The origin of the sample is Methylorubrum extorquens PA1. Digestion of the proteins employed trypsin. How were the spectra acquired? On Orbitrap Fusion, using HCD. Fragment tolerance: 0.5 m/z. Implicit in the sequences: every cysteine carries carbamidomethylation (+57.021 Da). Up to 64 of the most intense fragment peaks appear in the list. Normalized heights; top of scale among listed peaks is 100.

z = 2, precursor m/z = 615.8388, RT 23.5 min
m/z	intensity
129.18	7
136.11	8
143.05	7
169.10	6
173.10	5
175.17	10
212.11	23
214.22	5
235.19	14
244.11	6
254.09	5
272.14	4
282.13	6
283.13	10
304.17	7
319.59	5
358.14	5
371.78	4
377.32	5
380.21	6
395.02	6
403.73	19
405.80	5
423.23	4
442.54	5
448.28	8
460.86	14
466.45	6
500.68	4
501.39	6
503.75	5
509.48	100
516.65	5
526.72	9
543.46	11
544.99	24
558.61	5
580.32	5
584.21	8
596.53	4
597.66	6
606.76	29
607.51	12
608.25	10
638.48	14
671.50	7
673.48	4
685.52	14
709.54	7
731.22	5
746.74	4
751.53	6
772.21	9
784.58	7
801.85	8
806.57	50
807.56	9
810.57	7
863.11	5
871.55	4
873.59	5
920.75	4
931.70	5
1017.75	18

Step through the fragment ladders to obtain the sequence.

Converting the precursor at m/z 615.8388 (2+) to neutral mass gives 1229.663 Da.

Here is the y series, read from the C-terminus and starting from water plus a proton (19.018):
y1 175.17: +156.15 = R
y(n) 501.39: +326.22 = a gap consistent with Y + Y
y(n) 638.48: +137.09 = H
y(n) 709.54: +71.06 = A
y(n) 806.57: +97.03 = P
y(n) 920.75: +114.18 = N
y(n) 1017.75: +97.00 = P
From the last y ion to the whole peptide (MH+): 212.92 = possibly G + R, or N + V

Take a proton (1.007) as the start and read the b series from the N-terminus:
b2 143.05: +142.04 = a gap consistent with A + A
b3 214.22: +71.17 = A

From these steps alone: {142.04}APNPAH{326.22}R.

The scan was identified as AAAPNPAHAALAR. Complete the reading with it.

142.04 = AA (calculated 142.074)
326.22 = AALA (calculated 326.195)
Total: 1229.663 Da calculated, 1229.663 Da from the precursor.

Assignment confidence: 0.99
Peaks accounted for: y10(2+) (509.48), y8 (806.57), precursor-H2O(2+) (606.76), y11(2+) (544.99), y8(2+) (403.73), y10 (1017.75), y9(2+) (460.86), y6 (638.48), y1 (175.17), a4 (283.13), y8 iso1 (807.56), b2 (143.05), b9-NH3 (784.58), y7 (709.54), y5 (501.39), b3 (214.22), y9 (920.75)